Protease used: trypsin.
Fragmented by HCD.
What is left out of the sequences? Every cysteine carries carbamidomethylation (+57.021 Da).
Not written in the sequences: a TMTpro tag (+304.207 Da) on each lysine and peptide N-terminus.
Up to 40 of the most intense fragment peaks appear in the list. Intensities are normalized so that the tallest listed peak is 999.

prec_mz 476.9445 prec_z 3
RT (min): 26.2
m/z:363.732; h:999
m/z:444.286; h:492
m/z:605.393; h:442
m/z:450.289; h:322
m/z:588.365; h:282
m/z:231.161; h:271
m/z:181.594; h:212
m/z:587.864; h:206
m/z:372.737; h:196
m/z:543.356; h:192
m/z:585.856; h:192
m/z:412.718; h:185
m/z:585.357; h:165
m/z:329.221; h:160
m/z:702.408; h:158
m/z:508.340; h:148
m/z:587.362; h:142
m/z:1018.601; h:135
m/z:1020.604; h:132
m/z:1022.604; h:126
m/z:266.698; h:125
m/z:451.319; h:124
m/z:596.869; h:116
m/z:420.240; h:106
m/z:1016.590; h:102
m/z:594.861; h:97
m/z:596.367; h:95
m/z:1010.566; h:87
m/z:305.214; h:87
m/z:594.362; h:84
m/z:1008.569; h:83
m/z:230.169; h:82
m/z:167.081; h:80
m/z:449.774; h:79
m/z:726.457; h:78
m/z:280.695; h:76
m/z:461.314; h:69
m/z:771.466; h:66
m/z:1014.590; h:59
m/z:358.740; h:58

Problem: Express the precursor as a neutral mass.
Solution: M = (m/z − 1.00728) × 3 = 1427.812 Da.

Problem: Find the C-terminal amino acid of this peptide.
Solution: The residue is lysine (K).

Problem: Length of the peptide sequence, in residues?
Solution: A total of 7 residues.

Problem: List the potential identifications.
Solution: RVPS(ph)PGK, almost certain, 98%

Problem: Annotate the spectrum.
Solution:
231.161 → b1^2+
280.695 → b2^2+
305.214 → intact tag
329.221 → b3^2+
363.732 → b4-H3PO4^2+
412.718 → b4^2+
444.286 → p-H3PO4^3+
451.319 → y1
461.314 → b1
508.340 → y2
543.356 → b2-NH3
588.365 → y3-NH3
605.393 → y3
726.457 → b4-H3PO4
771.466 → y5-H3PO4

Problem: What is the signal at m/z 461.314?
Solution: At m/z 461.314 the ion is b1, which denotes the first residue (R), charge 1+.

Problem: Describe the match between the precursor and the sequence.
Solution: Theoretical m/z = 476.9455, thus error = -2.1 ppm.

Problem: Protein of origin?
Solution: Isoform 2 of SLAIN motif-containing protein 2 (Slain2, Q8CI08-2), residues 480 to 486.

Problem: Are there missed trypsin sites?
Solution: The enzyme failed to cut after R1, giving a count of 1.